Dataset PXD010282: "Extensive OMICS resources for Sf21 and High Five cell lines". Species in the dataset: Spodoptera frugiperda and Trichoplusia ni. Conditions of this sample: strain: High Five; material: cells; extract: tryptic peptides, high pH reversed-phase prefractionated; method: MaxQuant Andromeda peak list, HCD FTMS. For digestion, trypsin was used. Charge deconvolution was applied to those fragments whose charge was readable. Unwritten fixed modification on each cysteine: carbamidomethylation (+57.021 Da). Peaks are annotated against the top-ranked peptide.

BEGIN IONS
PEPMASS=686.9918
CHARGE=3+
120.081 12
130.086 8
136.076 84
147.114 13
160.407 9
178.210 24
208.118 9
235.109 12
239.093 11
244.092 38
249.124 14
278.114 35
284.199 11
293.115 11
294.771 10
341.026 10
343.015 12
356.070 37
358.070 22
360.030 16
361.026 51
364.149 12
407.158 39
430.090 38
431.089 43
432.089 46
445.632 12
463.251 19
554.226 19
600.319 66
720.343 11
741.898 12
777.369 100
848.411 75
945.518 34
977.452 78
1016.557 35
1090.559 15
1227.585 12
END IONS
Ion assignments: 147.114 (y1+), 463.251 (y5+), 720.343 (y7+), 777.369 (y8+), 848.411 (y9+), 977.452 (y10+), 278.114 (b2+), 407.158 (b3+), 554.226 (b4+), 130.086 (y1-NH3+), 293.115 (int(YE)), 120.081 (immonium F), 136.076 (immonium Y)
Proposed peptides:
- [Carbamyl]-AYEFINSTLEAGEQSASAK [very likely]
Molecular formula: C88H135N23O34
Theoretical neutral mass: 2057.9542 Da
Precursor error: -0.3 ppm
Share of listed intensity explained: 45%
Backbone bonds with an ion: 9 of 18
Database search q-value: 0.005
Source protein: MICOS complex subunit MIC13 (LOC113500763, A0A7E5WB89)
Position in protein: 98-116
Protein's organism: Trichoplusia ni
Order taken from the database: A1-Y2, I5-L9, E13-Q14, S15-A18